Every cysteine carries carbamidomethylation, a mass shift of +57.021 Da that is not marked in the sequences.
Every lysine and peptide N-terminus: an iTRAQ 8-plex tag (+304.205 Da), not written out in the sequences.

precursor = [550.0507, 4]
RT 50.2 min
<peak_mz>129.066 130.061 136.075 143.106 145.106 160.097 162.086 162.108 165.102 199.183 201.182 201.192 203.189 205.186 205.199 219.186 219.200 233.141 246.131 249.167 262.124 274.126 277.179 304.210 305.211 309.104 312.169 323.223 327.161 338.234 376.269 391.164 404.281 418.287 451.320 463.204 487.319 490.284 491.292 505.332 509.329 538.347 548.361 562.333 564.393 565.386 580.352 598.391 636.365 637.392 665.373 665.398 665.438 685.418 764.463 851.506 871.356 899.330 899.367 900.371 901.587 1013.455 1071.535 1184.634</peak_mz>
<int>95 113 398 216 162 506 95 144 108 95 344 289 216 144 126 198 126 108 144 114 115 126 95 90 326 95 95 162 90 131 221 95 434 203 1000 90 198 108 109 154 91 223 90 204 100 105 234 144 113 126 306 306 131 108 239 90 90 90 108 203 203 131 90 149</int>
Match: VFNVFCLYGNVEK (secure, 99%)
Molecular formula: C88[13C]14H157N23[15N]2O26S | Calculated monoisotopic mass: 2196.1863 Da | Explained intensity: 28% | Protein: RRM domain-containing protein (HNRNPL, A0ABI8AAC1) | Protein's organism: Felis catus | Observed mass: 2196.174 Da | Stretches of unproven order: F2-N3, F5-L7, Y8-V11
Ions assigned: 136.075 Y immonium; 305.211 whole tag; 404.281 b(1); 451.320 y(1); 580.352 y(2); 637.392 a(3); 665.398 b(3); 764.463 b(4); 1184.634 b(7)

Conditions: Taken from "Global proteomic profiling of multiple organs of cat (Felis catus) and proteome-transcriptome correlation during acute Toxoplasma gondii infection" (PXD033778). The sample is from Felis catus. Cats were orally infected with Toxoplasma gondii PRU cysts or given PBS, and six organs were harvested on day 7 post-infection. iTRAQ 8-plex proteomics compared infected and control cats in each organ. Experimental condition: time: 7 days post-infection. Protease used: trypsin. The mass spectrometer was TripleTOF 5600.